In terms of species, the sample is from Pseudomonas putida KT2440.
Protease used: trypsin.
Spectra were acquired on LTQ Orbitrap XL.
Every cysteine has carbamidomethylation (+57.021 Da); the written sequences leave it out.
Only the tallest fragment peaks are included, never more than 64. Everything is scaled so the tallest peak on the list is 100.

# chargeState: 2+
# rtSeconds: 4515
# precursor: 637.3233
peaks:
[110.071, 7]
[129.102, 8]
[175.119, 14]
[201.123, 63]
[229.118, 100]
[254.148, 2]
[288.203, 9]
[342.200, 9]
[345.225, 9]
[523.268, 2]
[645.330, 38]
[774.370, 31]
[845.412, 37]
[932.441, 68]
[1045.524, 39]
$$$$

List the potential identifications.
1. VELSAEGQDAVR	secure

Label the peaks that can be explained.
m/z 175.119: y1
m/z 201.123: a2
m/z 229.118: b2
m/z 342.200: b3
m/z 345.225: y3
m/z 523.268: y10(2+)
m/z 645.330: y6
m/z 774.370: y7
m/z 845.412: y8
m/z 932.441: y9
m/z 1045.524: y10